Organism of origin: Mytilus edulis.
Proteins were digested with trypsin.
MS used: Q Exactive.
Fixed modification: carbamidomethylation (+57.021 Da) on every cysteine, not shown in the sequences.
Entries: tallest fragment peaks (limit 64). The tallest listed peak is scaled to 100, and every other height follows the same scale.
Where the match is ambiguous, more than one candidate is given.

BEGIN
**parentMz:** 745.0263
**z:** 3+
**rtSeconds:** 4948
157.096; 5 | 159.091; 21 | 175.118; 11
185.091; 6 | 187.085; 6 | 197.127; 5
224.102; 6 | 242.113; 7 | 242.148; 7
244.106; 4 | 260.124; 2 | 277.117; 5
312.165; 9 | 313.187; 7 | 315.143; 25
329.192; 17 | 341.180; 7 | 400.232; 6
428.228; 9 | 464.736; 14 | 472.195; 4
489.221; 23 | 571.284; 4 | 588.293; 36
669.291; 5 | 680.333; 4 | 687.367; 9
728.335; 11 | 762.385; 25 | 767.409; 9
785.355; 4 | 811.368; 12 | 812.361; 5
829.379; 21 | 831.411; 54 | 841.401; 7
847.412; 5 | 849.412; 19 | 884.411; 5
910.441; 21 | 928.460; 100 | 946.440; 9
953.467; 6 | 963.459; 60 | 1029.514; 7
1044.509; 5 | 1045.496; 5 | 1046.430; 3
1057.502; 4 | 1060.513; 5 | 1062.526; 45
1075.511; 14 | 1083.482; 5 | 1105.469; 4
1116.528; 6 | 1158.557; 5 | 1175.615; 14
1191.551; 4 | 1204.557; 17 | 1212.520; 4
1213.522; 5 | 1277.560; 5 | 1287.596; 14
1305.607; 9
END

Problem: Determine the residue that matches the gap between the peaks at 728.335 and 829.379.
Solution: The step is 101.044; threonine (T) has residue mass 101.048 and matches it.

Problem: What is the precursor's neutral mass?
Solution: The calculation (m/z − 1.00728) × 3 returns 2232.057 Da.

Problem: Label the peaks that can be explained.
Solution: y1+ +R at 175.118 | y3+ +PG at 329.192 | y4+ +C at 489.221 | y5+ +V at 588.293 | y6+ +V at 687.367 | y8+ +SG at 831.411 | y10+ +TP at 1029.514 | y11+ +E at 1158.557 | b3+ +AAV at 242.148 | b7+ at 728.335 | b8+ +T at 829.379 | b9+ +V at 928.460 | b9++ at 464.736 | b10+ +F at 1075.511 | b11+ +E at 1204.557 | b12+ +T at 1305.607 | y3-NH3+ at 312.165 | y4-NH3+ at 472.195 | b8-H2O+ at 811.368 | b9-H2O+ at 910.441 | b10-H2O+ at 1057.502 | b12-H2O+ at 1287.596 | internal GV at 157.096 | internal PS at 185.091 | internal PSG-H2O at 224.102 | internal PSG at 242.113 | internal FE at 277.117 | internal PSGV at 341.180

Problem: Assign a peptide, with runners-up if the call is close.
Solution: AAVYADHTVFETPSGVVCPGR (prob. 99%)

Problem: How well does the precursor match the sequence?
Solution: -2.8 ppm, based on a calculated m/z of 745.0284.

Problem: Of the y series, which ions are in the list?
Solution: y1, y3, y4, y5, y6, y8, y10 and y11.

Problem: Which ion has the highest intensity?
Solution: That's b9+ at m/z 928.460, in other words the first 9 residues (AAVYADHTV), charge 1+.

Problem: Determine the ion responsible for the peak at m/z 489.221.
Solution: m/z 489.221 corresponds to y4+, i.e. the last 4 residues (CPGR), charge 1+.